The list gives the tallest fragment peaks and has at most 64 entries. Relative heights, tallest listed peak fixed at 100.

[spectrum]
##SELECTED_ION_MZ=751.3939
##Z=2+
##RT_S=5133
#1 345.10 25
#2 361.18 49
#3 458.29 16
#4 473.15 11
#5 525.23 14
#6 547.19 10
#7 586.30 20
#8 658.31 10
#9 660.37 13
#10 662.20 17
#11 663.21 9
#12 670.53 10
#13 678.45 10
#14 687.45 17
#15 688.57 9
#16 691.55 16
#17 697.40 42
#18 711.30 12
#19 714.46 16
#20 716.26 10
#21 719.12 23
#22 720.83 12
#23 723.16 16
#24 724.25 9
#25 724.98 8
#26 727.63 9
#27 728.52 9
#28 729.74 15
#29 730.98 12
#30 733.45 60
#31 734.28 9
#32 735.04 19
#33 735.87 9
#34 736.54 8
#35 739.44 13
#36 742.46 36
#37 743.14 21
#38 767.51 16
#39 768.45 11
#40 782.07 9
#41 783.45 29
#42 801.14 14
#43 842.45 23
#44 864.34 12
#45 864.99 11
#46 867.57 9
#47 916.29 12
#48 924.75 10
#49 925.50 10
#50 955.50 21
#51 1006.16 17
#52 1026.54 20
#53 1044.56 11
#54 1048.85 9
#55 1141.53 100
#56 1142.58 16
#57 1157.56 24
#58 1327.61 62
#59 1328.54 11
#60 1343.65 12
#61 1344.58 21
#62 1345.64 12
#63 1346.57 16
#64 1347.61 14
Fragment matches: 345.10 b1 | 361.18 y3 | 458.29 b2 | 547.19 y5 | 586.30 b3 | 660.37 y6 | 697.40 b4-NH3 | 714.46 b4 | 742.46 precursor-H2O++ | 842.45 b5 | 916.29 y8 | 955.50 b6 | 1026.54 b7 | 1044.56 y9 | 1141.53 b8 | 1142.58 b8 iso1 | 1157.56 y10 | 1327.61 b10 | 1328.54 b10 iso1
Leading candidate: [TMT6plex]-DLQQQLADADR (prob. 99%)
Monoisotopic mass: 1500.7735 Da | Organism: Mus musculus | Residues whose order the peaks leave open: A9-D10

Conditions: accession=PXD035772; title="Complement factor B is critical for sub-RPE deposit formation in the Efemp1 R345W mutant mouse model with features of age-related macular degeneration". In terms of species, the sample is from Mus musculus. Proteins were subjected to digestion with trypsin. Which instrument and fragmentation? Orbitrap Fusion Lumos and CID. The fragment scans are low resolution (about ±0.5 m/z).